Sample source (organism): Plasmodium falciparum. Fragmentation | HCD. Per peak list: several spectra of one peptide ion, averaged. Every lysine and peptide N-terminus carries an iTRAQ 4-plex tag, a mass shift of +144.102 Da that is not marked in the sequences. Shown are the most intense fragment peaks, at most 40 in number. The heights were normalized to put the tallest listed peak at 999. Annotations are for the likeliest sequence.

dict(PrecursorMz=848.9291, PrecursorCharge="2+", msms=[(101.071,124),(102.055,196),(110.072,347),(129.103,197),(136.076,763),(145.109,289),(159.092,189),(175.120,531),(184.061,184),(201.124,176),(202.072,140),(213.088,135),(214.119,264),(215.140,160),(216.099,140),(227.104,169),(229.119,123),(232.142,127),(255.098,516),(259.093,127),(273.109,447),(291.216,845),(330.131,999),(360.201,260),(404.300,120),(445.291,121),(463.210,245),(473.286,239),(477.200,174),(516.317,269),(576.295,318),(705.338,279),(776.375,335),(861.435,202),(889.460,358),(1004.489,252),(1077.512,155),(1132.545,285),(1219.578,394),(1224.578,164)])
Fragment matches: 175.120: y1 | 516.317: y4 | 861.435: y7 | 1077.512: y9 | 1224.578: y10 | 232.142: b1 | 360.201: b2 | 473.286: b3 | 445.291: a3 | 101.071: immonium Q | 102.055: immonium E | 145.109: cleaved tag
Plausible peptides:
* SQLFTDTEDLLDR (0.99)
Mods: only the fixed ones | Molecular formula: C70[13C]3H117N18[15N]O27 | Order not shown by the fragments: T5-D6, T7-D9, L10-D12